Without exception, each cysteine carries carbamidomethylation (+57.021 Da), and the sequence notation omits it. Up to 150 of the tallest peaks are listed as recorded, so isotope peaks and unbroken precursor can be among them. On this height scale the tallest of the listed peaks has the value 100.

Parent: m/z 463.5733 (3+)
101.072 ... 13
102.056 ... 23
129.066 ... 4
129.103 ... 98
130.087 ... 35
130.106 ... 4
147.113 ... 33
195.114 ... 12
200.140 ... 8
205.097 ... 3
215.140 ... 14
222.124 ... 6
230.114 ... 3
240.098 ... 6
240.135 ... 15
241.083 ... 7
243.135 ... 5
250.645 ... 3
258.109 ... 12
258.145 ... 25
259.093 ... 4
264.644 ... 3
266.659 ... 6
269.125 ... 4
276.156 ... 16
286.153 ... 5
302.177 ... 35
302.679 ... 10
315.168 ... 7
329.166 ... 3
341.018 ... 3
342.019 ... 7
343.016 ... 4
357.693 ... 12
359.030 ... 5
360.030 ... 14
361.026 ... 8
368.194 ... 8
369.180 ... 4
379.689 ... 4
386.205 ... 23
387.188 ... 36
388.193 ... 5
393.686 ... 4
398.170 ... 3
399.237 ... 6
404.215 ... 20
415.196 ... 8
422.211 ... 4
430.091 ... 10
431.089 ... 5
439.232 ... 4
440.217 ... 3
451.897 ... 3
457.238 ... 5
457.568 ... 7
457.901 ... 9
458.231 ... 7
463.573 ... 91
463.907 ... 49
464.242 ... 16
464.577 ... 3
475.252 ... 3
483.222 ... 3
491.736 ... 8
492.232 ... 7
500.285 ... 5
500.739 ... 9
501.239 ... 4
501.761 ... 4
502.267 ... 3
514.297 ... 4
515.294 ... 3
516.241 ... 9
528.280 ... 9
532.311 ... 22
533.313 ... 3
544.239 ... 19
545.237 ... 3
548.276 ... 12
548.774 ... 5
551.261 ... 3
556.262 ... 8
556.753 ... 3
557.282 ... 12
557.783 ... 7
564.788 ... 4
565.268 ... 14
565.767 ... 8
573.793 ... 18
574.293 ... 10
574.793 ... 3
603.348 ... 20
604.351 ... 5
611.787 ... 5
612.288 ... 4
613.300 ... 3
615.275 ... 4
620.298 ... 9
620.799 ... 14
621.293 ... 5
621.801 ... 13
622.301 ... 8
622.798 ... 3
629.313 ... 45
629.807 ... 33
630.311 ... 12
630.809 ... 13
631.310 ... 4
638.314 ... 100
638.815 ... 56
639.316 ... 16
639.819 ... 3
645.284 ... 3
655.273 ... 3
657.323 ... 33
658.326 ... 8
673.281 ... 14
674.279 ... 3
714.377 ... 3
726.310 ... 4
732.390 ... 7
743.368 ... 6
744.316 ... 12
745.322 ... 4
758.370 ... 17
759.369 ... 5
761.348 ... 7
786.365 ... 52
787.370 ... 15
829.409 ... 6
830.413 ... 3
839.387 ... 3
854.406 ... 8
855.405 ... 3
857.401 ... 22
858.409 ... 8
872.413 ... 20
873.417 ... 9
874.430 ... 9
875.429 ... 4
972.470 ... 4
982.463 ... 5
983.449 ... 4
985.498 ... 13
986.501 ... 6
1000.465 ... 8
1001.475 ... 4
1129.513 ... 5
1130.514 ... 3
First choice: IEREEEAKQEK [firm]
Modifications: none; Error: +2.7 ppm; Share of listed intensity explained: 75%; Bonds covered: 10 of 10; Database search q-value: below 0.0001
Fragment annotation: y1 = 147.113 | y2 = 276.156 | y3 = 404.215 | y4 = 532.311 | y4^2+ = 266.659 | y5 = 603.348 | y5^2+ = 302.177 | y6 = 732.390 | y9^2+ = 573.793 | y10^2+ = 638.314 | b2 = 243.135 | b3 = 399.237 | b4 = 528.280 | b4^2+ = 264.644 | b5 = 657.323 | b5^2+ = 329.166 | b6 = 786.365 | b6^2+ = 393.686 | b7 = 857.401 | b8 = 985.498 | b9^2+ = 557.282 | y1-18 = 129.103 | y1-17 = 130.087 | y2-18 = 258.145 | y3-18 = 386.205 | y3-17 = 387.188 | y4-18 = 514.297 | y6-18 = 714.377 | y6-18^2+ = 357.693 | y7-18^2+ = 422.211 | y8-18 = 972.470 | y9-18^2+ = 564.788 | y10-18^2+ = 629.313 | y10-17^2+ = 629.807 | b7-18 = 839.387 | b9-18^2+ = 548.276 | a2 = 215.140 | a4 = 500.285 | a6 = 758.370 | a7 = 829.409 | prec-18^3+ = 457.568 | prec-17^3+ = 457.901 | prec^3+ = 463.573 | internal-AK = 200.140 | internal-QE-28 = 230.114 | internal-QE-18 = 240.098 | internal-EE-18 = 241.083 | internal-QE = 258.109 | internal-EE = 259.093 | internal-ER = 286.153 | internal-ERE = 415.196 | internal-EAKQ = 457.238 | internal-EREE = 544.239 | immonium Q = 101.072 | immonium E = 102.056 | y1-18 13C = 130.106 | y5^2+ 13C = 302.679 | y3-17 13C = 388.193 | prec-17^3+ 13C = 458.231 | prec^3+ 13C = 463.907 | prec^3+ 13C2 = 464.242 | prec^3+ 13C3 = 464.577 | y4 13C = 533.313 | internal-EREE 13C = 545.237 | b9-18^2+ 13C = 548.774 | b9^2+ 13C = 557.783 | y9^2+ 13C = 574.293 | y9^2+ 13C2 = 574.793 | y5 13C = 604.351 | y10-17^2+ 13C = 630.311 | y10-17^2+ 13C2 = 630.809 | y10-17^2+ 13C3 = 631.310 | y10^2+ 13C = 638.815 | y10^2+ 13C2 = 639.316 | y10^2+ 13C3 = 639.819 | b5 13C = 658.326 | a6 13C = 759.369 | b6 13C = 787.370 | a7 13C = 830.413 | b7 13C = 858.409 | b8 13C = 986.501

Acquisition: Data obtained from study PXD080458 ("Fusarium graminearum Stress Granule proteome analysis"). Species: Fusarium graminearum. Recorded for this sample: extract: stress granule-enriched fraction. The proteins had been digested by trypsin. Analysis was carried out on Q Exactive.